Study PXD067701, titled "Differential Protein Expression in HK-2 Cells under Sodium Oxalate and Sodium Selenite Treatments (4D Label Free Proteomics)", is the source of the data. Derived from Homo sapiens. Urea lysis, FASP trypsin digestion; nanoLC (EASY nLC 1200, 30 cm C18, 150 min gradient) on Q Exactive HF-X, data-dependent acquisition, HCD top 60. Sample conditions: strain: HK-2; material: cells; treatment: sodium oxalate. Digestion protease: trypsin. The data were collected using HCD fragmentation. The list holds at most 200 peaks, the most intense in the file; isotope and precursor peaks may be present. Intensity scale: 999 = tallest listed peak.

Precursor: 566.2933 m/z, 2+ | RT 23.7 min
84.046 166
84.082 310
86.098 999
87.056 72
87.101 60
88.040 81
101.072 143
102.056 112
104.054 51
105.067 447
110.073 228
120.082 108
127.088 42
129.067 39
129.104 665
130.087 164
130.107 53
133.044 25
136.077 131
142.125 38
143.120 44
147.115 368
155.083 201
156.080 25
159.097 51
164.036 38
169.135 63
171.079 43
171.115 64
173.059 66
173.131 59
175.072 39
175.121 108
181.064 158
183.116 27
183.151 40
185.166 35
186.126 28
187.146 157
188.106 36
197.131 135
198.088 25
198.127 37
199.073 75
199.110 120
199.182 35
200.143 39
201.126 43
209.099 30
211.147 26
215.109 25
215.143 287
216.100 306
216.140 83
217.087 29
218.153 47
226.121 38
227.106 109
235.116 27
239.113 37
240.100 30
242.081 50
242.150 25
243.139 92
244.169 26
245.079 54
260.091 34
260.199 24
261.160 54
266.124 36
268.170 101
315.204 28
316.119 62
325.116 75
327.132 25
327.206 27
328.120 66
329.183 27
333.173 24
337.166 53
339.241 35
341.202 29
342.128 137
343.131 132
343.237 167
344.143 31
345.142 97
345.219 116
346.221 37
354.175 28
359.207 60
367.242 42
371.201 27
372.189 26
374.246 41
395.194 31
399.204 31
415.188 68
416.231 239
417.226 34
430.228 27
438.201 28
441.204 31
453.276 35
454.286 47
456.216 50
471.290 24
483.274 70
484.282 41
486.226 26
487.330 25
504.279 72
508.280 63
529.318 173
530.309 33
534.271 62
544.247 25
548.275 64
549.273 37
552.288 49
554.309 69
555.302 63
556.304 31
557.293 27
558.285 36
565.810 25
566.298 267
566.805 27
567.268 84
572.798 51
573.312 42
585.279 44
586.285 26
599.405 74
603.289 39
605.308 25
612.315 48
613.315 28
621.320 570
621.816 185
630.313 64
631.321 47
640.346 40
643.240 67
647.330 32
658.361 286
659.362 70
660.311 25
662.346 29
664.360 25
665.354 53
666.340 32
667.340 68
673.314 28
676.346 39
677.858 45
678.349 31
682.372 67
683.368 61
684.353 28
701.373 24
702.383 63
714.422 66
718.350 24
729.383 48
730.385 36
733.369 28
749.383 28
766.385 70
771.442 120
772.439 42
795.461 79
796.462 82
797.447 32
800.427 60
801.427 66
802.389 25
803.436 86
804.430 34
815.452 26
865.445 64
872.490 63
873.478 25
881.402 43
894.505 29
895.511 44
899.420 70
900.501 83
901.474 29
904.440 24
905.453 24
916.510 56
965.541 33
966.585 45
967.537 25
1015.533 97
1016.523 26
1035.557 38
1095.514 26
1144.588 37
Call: DGSTIEIGPSR (very high)
Formula: C46H78N14O19 | Mass error: +13.5 ppm | Share of listed intensity explained: 20% | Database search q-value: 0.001 | Protein match: Alpha-centractin (ACTR1A, P61163) | Position in protein: 245-255 | Neutral mass: 1130.572 Da
Ions assigned: imm. E-H2O = 84.05; imm. L/I = 86.10; imm. L/I M+1 = 87.10; a(1) = 88.04; imm. E = 102.06; b(2) = 173.06; y(1) = 175.12; b(3)-H2O = 242.08; b(3) = 260.09; IGP internal = 268.17; y(3)-H2O = 341.20; y(3) = 359.21; y(4)-NH3 = 399.20; y(4) = 416.23; b(5)-H2O = 456.22; y(5) = 529.32; p-H2O++ = 557.29; y(6)-H2O = 640.35; y(6) = 658.36; y(6) M+1 = 659.36; y(7) = 771.44; y(7) M+1 = 772.44; y(8) = 872.49